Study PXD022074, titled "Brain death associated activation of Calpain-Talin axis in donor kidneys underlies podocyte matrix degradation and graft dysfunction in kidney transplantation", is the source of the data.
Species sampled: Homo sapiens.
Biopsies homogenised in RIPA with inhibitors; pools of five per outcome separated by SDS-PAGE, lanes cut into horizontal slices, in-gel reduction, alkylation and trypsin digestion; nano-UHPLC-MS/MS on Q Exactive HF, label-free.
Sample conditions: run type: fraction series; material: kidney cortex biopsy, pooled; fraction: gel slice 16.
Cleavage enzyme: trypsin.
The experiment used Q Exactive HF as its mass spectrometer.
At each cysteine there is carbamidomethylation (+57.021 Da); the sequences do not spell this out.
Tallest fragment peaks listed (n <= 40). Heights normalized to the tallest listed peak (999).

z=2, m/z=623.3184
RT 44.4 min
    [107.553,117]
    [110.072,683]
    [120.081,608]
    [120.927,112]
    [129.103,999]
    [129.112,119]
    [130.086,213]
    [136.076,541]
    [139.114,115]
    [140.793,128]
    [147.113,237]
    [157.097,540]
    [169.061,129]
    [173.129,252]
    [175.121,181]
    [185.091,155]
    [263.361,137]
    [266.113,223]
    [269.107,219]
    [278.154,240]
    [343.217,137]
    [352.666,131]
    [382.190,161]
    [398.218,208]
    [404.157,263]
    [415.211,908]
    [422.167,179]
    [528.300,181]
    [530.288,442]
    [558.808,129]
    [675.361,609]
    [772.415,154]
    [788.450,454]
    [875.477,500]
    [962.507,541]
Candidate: EGPSSLFIHMK (prob. 99%)
Mods: none | Elemental formula: C56H88N14O16S | Cleavages seen: 10 of 10 | Organism: Homo sapiens | Neutral mass: 1244.622 Da
Identified fragments: 147.113: y1, 278.154: y2, 415.211: y3, 528.300: y4, 675.361: y5, 788.450: y6, 875.477: y7, 962.507: y8, 530.288: y9^2, 558.808: y10^2, 129.103: y1-H2O, 130.086: y1-NH3, 169.061: b2-H2O, 266.113: b3-H2O, 157.097: internal PS-CO, 185.091: internal PS, 269.107: internal HM, 382.190: internal IHM, 398.218: internal FIH, 110.072: H immonium, 120.081: F immonium